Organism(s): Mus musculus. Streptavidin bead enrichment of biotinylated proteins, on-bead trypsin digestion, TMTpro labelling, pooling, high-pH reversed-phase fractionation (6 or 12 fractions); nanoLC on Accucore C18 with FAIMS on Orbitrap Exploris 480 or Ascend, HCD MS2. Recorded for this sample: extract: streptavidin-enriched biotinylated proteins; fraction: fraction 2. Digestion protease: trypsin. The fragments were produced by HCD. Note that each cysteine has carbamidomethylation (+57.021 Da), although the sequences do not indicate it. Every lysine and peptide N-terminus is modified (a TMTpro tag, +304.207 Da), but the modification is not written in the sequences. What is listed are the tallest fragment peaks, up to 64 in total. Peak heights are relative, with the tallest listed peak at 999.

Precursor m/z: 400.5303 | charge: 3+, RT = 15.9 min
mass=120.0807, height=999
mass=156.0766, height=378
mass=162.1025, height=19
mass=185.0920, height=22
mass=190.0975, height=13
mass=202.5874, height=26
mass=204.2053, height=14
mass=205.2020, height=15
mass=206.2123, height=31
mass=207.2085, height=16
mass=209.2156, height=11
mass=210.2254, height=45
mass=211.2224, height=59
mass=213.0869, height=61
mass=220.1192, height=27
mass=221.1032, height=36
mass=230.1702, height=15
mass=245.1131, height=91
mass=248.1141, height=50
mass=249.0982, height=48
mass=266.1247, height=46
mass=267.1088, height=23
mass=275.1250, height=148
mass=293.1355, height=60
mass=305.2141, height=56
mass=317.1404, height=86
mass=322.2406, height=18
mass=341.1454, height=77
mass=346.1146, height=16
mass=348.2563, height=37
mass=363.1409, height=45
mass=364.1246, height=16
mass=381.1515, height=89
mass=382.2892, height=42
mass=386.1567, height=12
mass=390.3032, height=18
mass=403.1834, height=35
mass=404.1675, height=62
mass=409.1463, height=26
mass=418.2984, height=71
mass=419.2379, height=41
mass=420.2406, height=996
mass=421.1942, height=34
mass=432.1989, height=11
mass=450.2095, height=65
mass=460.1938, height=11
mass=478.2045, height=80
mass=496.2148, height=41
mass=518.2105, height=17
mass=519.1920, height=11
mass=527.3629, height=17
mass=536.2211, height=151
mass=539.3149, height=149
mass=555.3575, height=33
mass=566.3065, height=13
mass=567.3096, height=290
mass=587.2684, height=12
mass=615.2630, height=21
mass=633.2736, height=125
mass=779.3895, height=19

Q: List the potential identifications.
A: DFPDQHH
Certainty: firm
Other candidates: none

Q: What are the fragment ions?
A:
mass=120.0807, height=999 imm. F
mass=156.0766, height=378 y1
mass=162.1025, height=19 ?
mass=185.0920, height=22 internal PD-28
mass=190.0975, height=13 ?
mass=202.5874, height=26 y3-17^2+
mass=204.2053, height=14 ?
mass=205.2020, height=15 ?
mass=206.2123, height=31 ?
mass=207.2085, height=16 ?
mass=209.2156, height=11 ?
mass=210.2254, height=45 ?
mass=211.2224, height=59 ?
mass=213.0869, height=61 internal PD
mass=220.1192, height=27 ?
mass=221.1032, height=36 ?
mass=230.1702, height=15 ?
mass=245.1131, height=91 ?
mass=248.1141, height=50 ?
mass=249.0982, height=48 ?
mass=266.1247, height=46 internal QH
mass=267.1088, height=23 ?
mass=275.1250, height=148 y2-18
mass=293.1355, height=60 y2
mass=305.2141, height=56 tag ion
mass=317.1404, height=86 y5^2+
mass=322.2406, height=18 ?
mass=341.1454, height=77 internal PDQ
mass=346.1146, height=16 ?
mass=348.2563, height=37 ?
mass=363.1409, height=45 ?
mass=364.1246, height=16 ?
mass=381.1515, height=89 internal DQH
mass=382.2892, height=42 ?
mass=386.1567, height=12 ?
mass=390.3032, height=18 ?
mass=403.1834, height=35 y3-18
mass=404.1675, height=62 y3-17
mass=409.1463, height=26 ?
mass=418.2984, height=71 ?
mass=419.2379, height=41 ?
mass=420.2406, height=996 b1
mass=421.1942, height=34 y3
mass=432.1989, height=11 ?
mass=450.2095, height=65 ?
mass=460.1938, height=11 ?
mass=478.2045, height=80 internal PDQH
mass=496.2148, height=41 ?
mass=518.2105, height=17 y4-18
mass=519.1920, height=11 y4-17
mass=527.3629, height=17 ?
mass=536.2211, height=151 y4
mass=539.3149, height=149 a2
mass=555.3575, height=33 ?
mass=566.3065, height=13 ?
mass=567.3096, height=290 b2
mass=587.2684, height=12 ?
mass=615.2630, height=21 y5-18
mass=633.2736, height=125 y5
mass=779.3895, height=19 b4

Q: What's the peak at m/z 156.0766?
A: Peak at m/z 156.0766, assigned y1: the last residue (H), charge 1+.

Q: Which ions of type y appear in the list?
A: y1, y2, y3, y4 and y5.